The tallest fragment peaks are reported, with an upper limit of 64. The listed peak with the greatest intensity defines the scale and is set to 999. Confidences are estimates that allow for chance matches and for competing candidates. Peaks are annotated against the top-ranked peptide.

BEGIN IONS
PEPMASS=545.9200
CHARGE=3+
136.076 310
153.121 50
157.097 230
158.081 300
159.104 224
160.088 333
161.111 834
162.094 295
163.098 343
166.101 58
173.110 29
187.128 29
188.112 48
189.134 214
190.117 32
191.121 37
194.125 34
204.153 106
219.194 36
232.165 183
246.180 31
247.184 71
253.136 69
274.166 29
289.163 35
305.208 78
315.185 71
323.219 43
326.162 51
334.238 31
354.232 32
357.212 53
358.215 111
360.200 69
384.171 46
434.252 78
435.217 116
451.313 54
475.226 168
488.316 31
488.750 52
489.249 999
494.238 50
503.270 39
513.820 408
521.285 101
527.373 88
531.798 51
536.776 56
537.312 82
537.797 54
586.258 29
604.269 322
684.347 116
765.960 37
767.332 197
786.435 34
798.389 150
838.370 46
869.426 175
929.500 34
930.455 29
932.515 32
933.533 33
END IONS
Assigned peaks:
m/z 289.16: y3 +GGR
m/z 360.20: y4 +A
m/z 475.23: y5 +D
m/z 604.27: y6 +E
m/z 767.33: y7 +Y
m/z 384.17: y7^2
m/z 838.37: y8 +A
m/z 434.25: b1 +[iTRAQ8plex]-E
m/z 521.29: b2 +S
m/z 684.35: b3 +Y
m/z 798.39: b4 +N
m/z 869.43: b5 +A
m/z 586.26: y6-H2O
m/z 503.27: b2-H2O
m/z 136.08: imm Y
Possible peptides:
* [iTRAQ8plex]-ESYNAYEDAGGR 99%
Formula: C62[13C]7H102N19[15N]O26
Precursor error: -6.0 ppm
Matched intensity: 23%
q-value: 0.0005
From protein: Thioredoxin domain-containing protein (PHATRDRAFT_56519, B7G445)
Position in protein: 677-688
Protein's organism: Phaeodactylum tricornutum
Order taken from the database: G10-R12

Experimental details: Sample organism: Phaeodactylum tricornutum. The diatom Phaeodactylum tricornutum was grown under varying iron levels over a diel cycle, or under short-term nitrogen changes with different nitrogen sources. The proteome and phosphoproteome were profiled with iTRAQ labelling to find phosphorylation changes tied to nutrient status. Experimental condition: material: cells. Proteolytic enzyme: trypsin. MS used: LTQ Orbitrap Velos.